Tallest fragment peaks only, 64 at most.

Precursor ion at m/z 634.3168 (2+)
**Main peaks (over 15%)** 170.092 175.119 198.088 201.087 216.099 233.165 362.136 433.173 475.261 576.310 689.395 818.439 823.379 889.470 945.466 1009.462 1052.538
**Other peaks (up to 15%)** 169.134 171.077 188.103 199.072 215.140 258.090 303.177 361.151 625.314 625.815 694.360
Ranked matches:
- QSYAEITATQR (very strong)
Mods: none
Molecular formula: C53H86N16O20
Precursor error: -1.1 ppm
Matched intensity: 82%
Backbone bonds with an ion: 8 of 10
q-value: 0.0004
Protein match: Uncharacterized protein (THAPSDRAFT_32459, B8BVQ1)
Measured neutral mass: 1266.619 Da
Peak annotations: 175.119: y1, 303.177: y2, 475.261: y4, 576.310: y5, 689.395: y6, 818.439: y7, 889.470: y8, 1052.538: y9, 216.099: b2, 198.088: b2-H2O, 199.072: b2-NH3, 361.151: b3-H2O, 362.136: b3-NH3, 433.173: b4-NH3, 188.103: a2, 625.314: prec-H2O^2, 201.087: internal-AE, 215.140: internal-IT, 625.815: prec-H2O^2 M+1

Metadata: Recorded for this sample: organism: Thalassiosira pseudonana; strain: CCMP1335; material: whole cells; treatment: cobalt added (no zinc); time: log phase; medium: EDTA-buffered trace metal seawater medium. The protease here was trypsin. The mass spectrometer was Q Exactive.